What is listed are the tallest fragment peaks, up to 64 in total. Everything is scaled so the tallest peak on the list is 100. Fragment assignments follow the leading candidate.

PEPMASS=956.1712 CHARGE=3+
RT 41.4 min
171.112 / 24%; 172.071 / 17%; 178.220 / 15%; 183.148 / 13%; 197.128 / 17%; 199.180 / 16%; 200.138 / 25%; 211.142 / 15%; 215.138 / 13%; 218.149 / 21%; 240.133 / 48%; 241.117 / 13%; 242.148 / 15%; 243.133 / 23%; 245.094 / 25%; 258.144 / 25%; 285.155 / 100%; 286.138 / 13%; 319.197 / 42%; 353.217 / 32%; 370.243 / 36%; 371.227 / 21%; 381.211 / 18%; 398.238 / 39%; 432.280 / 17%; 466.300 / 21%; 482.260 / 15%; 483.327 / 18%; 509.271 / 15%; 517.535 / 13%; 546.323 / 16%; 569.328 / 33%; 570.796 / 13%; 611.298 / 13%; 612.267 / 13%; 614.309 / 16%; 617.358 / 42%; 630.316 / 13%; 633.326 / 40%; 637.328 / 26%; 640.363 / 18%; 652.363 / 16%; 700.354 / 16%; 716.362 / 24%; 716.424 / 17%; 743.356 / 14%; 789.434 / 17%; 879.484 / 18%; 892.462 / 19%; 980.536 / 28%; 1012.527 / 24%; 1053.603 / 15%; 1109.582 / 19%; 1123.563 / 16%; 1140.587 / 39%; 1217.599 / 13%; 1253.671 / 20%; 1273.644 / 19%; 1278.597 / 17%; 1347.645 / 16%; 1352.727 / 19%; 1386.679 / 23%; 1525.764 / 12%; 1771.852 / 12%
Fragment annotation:
mz,ion
218.149,y2
319.197,y3
432.280,y4
546.323,y5
617.358,y6
716.424,y7
879.484,y8
980.536,y9
1109.582,y10
1386.679,y12
171.112,b2
285.155,b3
398.238,b4
640.363,b6
1012.527,b9
1140.587,b10
570.796,b10 2+
1253.671,b11
1352.727,b12
200.138,y2-H2O
482.260,y9-NH3 2+
381.211,b4-NH3
1123.563,b10-NH3
789.434,b14-NH3 2+
370.243,a4
172.071,int GN
197.128,int IT-H2O
215.138,int IT
240.133,int EK-H2O
242.148,int QI
243.133,int LE
258.144,int EK
353.217,int LEK-H2O
371.227,int LEK
Peptide: IGNLLEKEDQIVKNYETYVANITAK
ID confidence: 0.99
PTMs: none
Formula: C128H208N32O42
Calculated mass: 2865.5124 Da
Intensity explained: 63%
Bonds covered: 18 of 24
Source protein: TPR repeat-containing protein (Fjoh_0488, A5FMN9)
Residues: 474-498
Species: Flavobacterium johnsoniae
Order not shown by the fragments: I1-G2, L5-E6, K7-D9, N14-Y15, A24-K25

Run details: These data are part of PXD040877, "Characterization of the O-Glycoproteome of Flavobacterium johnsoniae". The sample originates from Flavobacterium johnsoniae UW101. Sample details: strain: UW101; material: soluble fraction; extract: SDS-PAGE gel bands, trypsin digest. The protease here was trypsin. The mass spectrometer used for acquisition was Orbitrap Fusion Lumos.